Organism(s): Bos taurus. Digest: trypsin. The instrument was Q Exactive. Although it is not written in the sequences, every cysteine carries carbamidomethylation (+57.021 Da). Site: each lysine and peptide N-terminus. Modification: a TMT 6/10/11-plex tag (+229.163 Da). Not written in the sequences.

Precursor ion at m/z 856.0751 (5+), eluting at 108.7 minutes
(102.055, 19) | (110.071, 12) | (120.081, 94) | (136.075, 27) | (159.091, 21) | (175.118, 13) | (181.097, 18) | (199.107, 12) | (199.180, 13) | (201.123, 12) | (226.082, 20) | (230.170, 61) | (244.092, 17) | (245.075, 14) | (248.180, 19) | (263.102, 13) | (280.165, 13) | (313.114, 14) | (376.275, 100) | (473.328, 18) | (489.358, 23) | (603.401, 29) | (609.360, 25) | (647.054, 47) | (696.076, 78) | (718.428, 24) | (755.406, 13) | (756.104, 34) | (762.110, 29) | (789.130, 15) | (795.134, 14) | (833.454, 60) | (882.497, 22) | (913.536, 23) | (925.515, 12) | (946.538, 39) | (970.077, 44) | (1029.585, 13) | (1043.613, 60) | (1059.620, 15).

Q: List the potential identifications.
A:
#1 LKDVDKEFYLFPTVFDENESLLLDDNIK [99%]

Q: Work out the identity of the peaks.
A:
102.06: immonium E
120.08: immonium F
136.08: immonium Y
181.10: int(PT-H2O)
199.11: int(PT)
201.12: int(TV)
226.08: int(EN-H2O)
230.17: whole tag
244.09: int(EN)
245.08: int(DE)
263.10: int(FD)
376.28: y1
489.36: y2
603.40: y3
609.36: b9+++
647.05: b10+++
696.08: b11+++
718.43: y4
762.11: b13+++
795.13: b14+++
833.45: y5
882.50: b16+++
913.54: b9++
925.52: b17+++
946.54: y6
970.08: b10++
1043.61: b11++
1059.62: y7

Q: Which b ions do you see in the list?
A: b9, b10, b11, b13, b14, b16 and b17.

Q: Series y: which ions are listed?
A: y1, y2, y3, y4, y5, y6 and y7.

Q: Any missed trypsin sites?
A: Missed cleavages: 2; C-terminal to K2 and K6.

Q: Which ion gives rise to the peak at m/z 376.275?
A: The ion observed at m/z 376.275 is y1. It represents the last residue (K), charge 1+.